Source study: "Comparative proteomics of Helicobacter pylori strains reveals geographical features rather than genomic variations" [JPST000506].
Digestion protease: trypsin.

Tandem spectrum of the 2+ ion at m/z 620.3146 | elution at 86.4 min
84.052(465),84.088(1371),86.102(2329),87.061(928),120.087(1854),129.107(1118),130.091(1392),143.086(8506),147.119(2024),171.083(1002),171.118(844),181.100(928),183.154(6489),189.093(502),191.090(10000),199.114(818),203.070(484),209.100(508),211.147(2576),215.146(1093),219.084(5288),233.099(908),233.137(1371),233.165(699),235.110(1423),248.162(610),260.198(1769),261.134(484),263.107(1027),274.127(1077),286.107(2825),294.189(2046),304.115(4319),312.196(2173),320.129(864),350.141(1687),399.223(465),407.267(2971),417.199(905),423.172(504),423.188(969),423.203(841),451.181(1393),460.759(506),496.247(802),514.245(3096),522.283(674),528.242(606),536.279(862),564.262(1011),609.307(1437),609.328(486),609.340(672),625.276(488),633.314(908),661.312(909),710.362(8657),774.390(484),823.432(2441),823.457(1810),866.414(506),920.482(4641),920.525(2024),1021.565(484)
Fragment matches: 130.091 [y1-17]; 147.119 [y1]; 183.154 [a2]; 211.147 [b2]; 248.162 [y2]; 625.276 [y5]; 866.414 [y7]
Potential peptides:
  IPYLQDFDTK [strong, 90%]
Mods: none | Formula: C58H86N12O18 | Monoisotopic mass: 1238.6183 Da | Mass error: -2.9 ppm | Explained intensity: 12% | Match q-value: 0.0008
Likely co-fragmented peptide: SMTPITSDFLK [z=2] - 219.084 [b2]; 260.198 [y2]; 320.129 [b3]; 407.267 [y3]; 609.328 [y5]; 823.457 [y7]; 920.525 [y8]; 1021.565 [y9]